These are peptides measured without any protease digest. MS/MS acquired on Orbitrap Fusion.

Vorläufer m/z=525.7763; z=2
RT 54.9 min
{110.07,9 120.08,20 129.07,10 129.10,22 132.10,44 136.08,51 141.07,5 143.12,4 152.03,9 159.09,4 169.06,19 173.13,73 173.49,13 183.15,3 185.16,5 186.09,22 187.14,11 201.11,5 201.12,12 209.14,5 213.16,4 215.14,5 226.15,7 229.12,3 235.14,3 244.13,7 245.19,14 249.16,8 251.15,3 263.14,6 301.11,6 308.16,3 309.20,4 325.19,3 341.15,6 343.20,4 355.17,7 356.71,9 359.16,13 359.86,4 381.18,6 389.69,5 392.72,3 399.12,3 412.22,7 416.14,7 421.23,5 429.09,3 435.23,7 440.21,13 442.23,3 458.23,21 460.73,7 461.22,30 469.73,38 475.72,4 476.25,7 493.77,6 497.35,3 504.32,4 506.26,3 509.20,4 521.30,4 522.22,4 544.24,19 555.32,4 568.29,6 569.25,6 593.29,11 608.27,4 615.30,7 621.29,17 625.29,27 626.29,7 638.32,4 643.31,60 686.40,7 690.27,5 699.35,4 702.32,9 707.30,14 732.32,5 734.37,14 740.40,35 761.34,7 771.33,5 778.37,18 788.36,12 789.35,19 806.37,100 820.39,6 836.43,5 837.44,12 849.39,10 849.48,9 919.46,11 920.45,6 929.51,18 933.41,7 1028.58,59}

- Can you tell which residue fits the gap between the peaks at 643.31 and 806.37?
  The observed gap, 163.06, agrees with the residue mass of tyrosine (Y), 163.06.

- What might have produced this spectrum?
  GQDDKVYIL
Estimated confidence: secure, 99%

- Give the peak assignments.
  806.37 (b7), 643.31 (b6), 136.08 (imm Y), 132.10 (y1), 625.29 (b6-H2O), 186.09 (b2), 458.23 (int. DDKV), 169.06 (b2-NH3), 544.24 (b5), 789.35 (b7-NH3), 778.37 (a7), 245.19 (y2), 359.16 (int. DDK), 788.36 (b7-H2O), 919.46 (b8), 416.14 (b4), 301.11 (b3), 343.20 (int. DKV), 504.32 (int. KVYI), 506.26 (int. DKVY), 399.12 (b4-NH3)

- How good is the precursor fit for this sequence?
  The error is -1.2 ppm relative to the theoretical m/z of 525.7769.

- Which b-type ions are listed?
  b2, b3, b4, b5, b6, b7 and b8.

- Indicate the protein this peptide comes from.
  E3 ubiquitin-protein ligase E3D (UBE3D, Q7Z6J8), residues 274 to 282.

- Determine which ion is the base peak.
  Peak at m/z 806.37, assigned b7: the first 7 residues (GQDDKVY), charge 1+.